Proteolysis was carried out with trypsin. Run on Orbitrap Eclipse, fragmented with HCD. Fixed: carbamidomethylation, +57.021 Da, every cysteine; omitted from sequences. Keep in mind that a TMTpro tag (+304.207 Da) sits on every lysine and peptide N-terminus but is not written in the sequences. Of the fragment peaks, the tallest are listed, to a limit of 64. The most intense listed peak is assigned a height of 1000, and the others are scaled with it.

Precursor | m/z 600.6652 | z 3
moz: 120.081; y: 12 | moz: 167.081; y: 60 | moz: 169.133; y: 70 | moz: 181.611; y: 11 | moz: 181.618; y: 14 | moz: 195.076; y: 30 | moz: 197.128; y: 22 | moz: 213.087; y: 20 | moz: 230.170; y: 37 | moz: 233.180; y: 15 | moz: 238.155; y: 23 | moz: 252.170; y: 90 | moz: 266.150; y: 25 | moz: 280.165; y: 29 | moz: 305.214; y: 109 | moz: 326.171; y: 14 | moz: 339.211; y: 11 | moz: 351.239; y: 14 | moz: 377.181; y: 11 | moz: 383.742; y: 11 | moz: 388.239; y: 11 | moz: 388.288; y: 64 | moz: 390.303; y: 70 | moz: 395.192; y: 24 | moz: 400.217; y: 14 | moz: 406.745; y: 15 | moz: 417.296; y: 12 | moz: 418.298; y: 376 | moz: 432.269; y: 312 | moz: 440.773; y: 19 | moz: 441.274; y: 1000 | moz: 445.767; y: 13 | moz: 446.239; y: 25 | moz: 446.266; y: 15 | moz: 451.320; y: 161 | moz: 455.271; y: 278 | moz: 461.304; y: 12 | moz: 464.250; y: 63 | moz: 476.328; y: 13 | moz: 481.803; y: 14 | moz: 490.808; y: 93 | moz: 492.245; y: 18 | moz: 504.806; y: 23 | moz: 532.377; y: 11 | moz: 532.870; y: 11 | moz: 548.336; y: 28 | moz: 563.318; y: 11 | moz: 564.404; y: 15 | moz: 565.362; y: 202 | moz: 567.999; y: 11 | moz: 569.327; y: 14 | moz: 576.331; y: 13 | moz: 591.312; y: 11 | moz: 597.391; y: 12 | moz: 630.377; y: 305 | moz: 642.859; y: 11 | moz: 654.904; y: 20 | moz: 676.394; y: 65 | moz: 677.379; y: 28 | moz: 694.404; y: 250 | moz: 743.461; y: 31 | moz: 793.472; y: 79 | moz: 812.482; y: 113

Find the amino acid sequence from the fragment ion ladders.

For the precursor at m/z 600.6652 in charge state 3+, the neutral mass is 1798.974 Da.

Stepping through the y ions from the C-terminus, beginning from water plus a proton (19.018):
y1 451.320: +432.302 = K(+304.21)
y2 565.362: +114.042 = N
y3 694.404: +129.042 = E
y4 793.472: +99.068 = V
From: last y ion; to: whole peptide (MH+); difference: 1006.51 = unidentified residues

b ions read from the N-terminal end; the starting point is a proton (1.007):
b1 418.298: +417.291 = L/I with the terminal +304.21
b3 630.377: +212.079 = a gap that may be D + P (this step gives no order)
b4 743.461: +113.084 = L/I

Between the cleavages of b 743.461 and y 793.472, by the precursor mass: 264.06 = unidentified residues

Partial sequence: L[212.079 Da]L[264.06 Da]VENK. Mass does not tell L from I, so L stands for either.

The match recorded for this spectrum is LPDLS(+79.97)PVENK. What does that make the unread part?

PD weighs 212.080, for the gap of 212.079.
S(+79.97)P weighs 264.051, for the gap of 264.06.
Its calculated mass is 1798.973 Da, and the precursor gives 1798.974.

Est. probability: 99%
Peak labels: whole tag (305.214); internal-PDL (326.171); y4-H2O^2 (388.239); a1 (390.303); b1 (418.298); y5^2 (445.767); y5^2 isotope (446.266); y1 (451.320); y2-NH3 (548.336); y2 (565.362); b3 (630.377); y9-H3PO4^2 (642.859); y3-H2O (676.394); y3-NH3 (677.379); y3 (694.404); b4 (743.461); y4 (793.472); b5-H3PO4 (812.482)